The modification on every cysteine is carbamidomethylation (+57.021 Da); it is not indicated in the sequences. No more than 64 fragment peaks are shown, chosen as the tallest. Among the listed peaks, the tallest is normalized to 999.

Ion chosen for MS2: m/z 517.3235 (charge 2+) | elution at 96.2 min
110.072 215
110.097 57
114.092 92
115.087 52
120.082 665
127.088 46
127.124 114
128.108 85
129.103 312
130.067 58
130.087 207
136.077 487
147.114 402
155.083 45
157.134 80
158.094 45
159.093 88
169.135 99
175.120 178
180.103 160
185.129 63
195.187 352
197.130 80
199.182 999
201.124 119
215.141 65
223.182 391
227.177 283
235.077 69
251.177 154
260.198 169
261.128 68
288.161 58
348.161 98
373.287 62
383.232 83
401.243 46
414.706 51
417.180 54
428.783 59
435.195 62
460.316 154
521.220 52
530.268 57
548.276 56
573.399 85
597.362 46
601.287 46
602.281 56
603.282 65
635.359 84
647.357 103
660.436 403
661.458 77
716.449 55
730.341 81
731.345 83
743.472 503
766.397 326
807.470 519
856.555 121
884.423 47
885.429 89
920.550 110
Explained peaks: y1-H2O at 129.10; y1-NH3 at 130.09; y1 at 147.11; a2 at 199.18; b2 at 227.18; y2 at 260.20; internal-LM[+15.9949]S at 348.16; y3 at 373.29; internal-SLSL at 401.24; internal-M[+15.9949]SLS at 435.20; y4 at 460.32; y5 at 573.40; b6-CH4SO at 597.36; y6 at 660.44; y7-CH4SO at 743.47; y7 at 807.47; y8-CH4SO at 856.56; y8 at 920.55
Putative peptide: LLM[+15.9949]SLSLLK 0.99
Modifications: oxidation on M3; Chemical formula: C47H88N10O13S; Error: +6.9 ppm; Intensity explained: 45%; Bonds covered: 8 of 8; Residues whose order the peaks leave open: none

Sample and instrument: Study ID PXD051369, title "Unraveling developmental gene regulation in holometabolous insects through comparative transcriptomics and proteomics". Sample organism: Bombyx mori. Sample details: material: whole animal; time: egg, freshly laid (white); stage: egg. Proteins were cut into peptides with trypsin. Peptides were fragmented with HCD and the spectra were recorded on Orbitrap Exploris 480.